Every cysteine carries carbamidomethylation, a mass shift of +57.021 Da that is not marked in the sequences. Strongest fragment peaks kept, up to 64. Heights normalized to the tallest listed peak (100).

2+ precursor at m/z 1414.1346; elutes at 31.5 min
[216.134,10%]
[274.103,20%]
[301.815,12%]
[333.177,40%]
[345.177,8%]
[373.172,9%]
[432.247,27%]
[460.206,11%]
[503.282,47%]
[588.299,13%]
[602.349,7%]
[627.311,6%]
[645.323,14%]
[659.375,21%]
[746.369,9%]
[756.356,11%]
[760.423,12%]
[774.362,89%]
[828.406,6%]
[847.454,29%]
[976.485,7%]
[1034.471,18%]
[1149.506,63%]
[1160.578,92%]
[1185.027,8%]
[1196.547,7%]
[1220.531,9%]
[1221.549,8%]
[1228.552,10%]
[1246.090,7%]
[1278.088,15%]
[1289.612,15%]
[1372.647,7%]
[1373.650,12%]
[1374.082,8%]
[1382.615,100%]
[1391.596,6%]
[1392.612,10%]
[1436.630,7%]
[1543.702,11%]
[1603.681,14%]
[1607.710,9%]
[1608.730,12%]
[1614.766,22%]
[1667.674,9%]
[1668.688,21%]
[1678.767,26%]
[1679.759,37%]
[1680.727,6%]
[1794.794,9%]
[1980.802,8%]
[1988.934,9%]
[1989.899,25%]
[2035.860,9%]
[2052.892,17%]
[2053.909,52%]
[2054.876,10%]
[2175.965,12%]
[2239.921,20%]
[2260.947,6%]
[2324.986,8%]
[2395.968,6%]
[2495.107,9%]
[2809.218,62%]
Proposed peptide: TGDVSKGEPYDAGNM[Oxidation]EPSESTGVAVGEK (confidence 0.99)
Calculated mass: 2826.2502 Da | Mass error: +1.6 ppm | Matched intensity: 69% | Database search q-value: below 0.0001 | From protein: Uncharacterized protein (SMACR_05340, A0A8S8ZSR6) | Observed mass: 2826.255 Da | Order not fixed by the main ion series: T1-D3, P9-Y10, G13-N14, P17-S18, G26-K28
Interpreted peaks:
216.134: int. SK
274.103: b(3)
333.177: y(3)
345.177: a(4)
373.172: b(4)
432.247: y(4)
460.206: b(5)
503.282: y(5)
588.299: b(6)
602.349: y(6)
627.311: b(7)-H2O
645.323: b(7)
659.375: y(7)
746.369: a(8)
756.356: b(8)-H2O
760.423: y(8)
774.362: b(8)
847.454: y(9)
976.485: y(10)
1034.471: b(10)
1149.506: b(11)
1160.578: y(12)
1220.531: b(12)
1289.612: y(13)
1391.596: b(14)
1392.612: b(14) isotope
1436.630: y(14)
1603.681: b(16)-CH4SO
1607.710: y(16)
1614.766: y(17)-CH4SO
1667.674: b(16)
1678.767: y(17)
1679.759: y(17) isotope
1980.802: b(19)
1989.899: y(20)-CH4SO
2035.860: y(20)-H2O
2053.909: y(20)
2175.965: y(22)-CH4SO
2324.986: b(23)
2495.107: b(25)

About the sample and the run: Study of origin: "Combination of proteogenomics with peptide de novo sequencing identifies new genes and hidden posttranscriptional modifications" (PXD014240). organism=Sordaria macrospora. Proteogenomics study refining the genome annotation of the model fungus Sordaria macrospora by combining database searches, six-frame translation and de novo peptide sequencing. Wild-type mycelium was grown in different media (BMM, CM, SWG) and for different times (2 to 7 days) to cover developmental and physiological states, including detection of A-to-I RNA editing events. Conditions of this sample: strain: R19027 (wild type); genotype: wild type; genome: PRJNA391581; material: mycelium; time: 7 days; medium: BMM liquid medium; method: trypsin digestion, pH 8. The protease here was trypsin.